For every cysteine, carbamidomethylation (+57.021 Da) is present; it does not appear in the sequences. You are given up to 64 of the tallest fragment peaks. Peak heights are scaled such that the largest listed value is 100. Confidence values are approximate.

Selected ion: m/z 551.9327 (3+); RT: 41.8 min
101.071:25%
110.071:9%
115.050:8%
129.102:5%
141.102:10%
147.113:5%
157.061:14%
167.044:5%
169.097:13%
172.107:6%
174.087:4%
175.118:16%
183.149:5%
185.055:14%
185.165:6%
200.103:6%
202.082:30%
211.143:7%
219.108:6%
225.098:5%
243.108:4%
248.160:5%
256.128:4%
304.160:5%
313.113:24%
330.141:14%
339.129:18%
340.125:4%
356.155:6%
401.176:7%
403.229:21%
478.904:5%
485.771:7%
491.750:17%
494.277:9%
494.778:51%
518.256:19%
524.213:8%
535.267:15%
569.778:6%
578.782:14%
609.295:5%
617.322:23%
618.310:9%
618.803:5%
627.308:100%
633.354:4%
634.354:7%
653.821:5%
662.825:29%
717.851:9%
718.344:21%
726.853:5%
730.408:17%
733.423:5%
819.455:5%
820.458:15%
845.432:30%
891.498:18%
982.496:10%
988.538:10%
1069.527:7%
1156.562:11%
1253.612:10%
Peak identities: [(175.118, "y1"), (304.160, "y2"), (403.229, "y3"), (518.256, "y4"), (617.322, "y5"), (730.408, "y6"), (845.432, "y7"), (982.496, "y8"), (491.750, "y8²⁺"), (1069.527, "y9"), (535.267, "y9²⁺"), (1156.562, "y10"), (578.782, "y10²⁺"), (1253.612, "y11"), (627.308, "y11²⁺"), (662.825, "y12²⁺"), (726.853, "y13²⁺"), (202.082, "b2"), (330.141, "b3"), (401.176, "b4"), (569.778, "y10-H2O²⁺"), (618.310, "y11-H2O²⁺"), (653.821, "y12-H2O²⁺"), (717.851, "y13-H2O²⁺"), (718.344, "y13-NH3²⁺"), (185.055, "b2-NH3"), (313.113, "b3-NH3"), (174.087, "a2"), (141.102, "int(AP-CO)"), (169.097, "int(AP)"), (172.107, "int(QA-CO)"), (200.103, "int(QA)"), (225.098, "int(SH)"), (243.108, "int(NQ)"), (256.128, "int(APS)"), (340.125, "int(SHD)"), (101.071, "Imm-Q"), (110.071, "Imm-H")]
What it could be:
- SNQAPSSHDIVDVER [99%]
PTMs: none | Theoretical neutral mass: 1652.7754 Da | Mass error: +0.5 ppm | Bonds covered: 13 of 14 | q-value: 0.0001

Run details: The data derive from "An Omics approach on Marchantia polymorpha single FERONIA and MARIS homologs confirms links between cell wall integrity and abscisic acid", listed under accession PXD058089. The sample was taken from Marchantia polymorpha. Conditions of this sample: run type: fraction series; material: thallus with rhizoids; pooled conditions: Tak-1, Tak-2, Mpfer-1, Mpmri-1; extract: strong cation exchange fractionation; fraction: SCX fraction 6. The proteins underwent trypsin digestion. Peptides were fragmented with HCD and the spectra were recorded on Q Exactive Plus.